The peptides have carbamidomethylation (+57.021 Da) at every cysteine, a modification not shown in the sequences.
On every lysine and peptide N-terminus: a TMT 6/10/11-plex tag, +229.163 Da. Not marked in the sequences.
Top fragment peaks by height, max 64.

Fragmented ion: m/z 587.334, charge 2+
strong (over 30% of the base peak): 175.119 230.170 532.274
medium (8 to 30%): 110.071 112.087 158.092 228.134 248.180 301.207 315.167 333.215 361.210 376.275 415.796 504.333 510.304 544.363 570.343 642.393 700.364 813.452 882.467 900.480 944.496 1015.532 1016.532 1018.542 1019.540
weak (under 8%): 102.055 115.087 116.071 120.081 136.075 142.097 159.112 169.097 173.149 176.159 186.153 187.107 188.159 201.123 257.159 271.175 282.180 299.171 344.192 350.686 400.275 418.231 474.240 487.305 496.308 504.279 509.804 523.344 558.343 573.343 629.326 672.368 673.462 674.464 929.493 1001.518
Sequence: MGNPALSVR
Estimated probability: 0.99
Monoisotopic mass: 1172.6539 Da
Bond coverage: 8 of 8
Source protein: Trafficking protein particle complex subunit 9 (Trappc9, Q3U0M1)
Location: 474-482
Species: Mus musculus
Neutral mass: 1172.653 Da
Fragment assignments: 175.12 y1 | 642.39 y6 | 361.21 b1 | 418.23 b2 | 532.27 b3 | 629.33 b4 | 700.36 b5 | 813.45 b6 | 900.48 b7 | 158.09 y1-NH3 | 257.16 y2-NH3 | 344.19 y3-NH3 | 882.47 b7-H2O | 333.22 a1 | 504.28 a3 | 672.37 a5 | 282.18 int. PAL | 112.09 imm(R-NH3) | 230.17 intact tag

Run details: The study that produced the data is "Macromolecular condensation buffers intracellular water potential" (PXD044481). Sample from Mus musculus. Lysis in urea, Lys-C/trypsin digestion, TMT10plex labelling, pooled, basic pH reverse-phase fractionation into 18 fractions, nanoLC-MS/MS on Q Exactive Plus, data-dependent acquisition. The sample was digested using trypsin. Fragmented using HCD.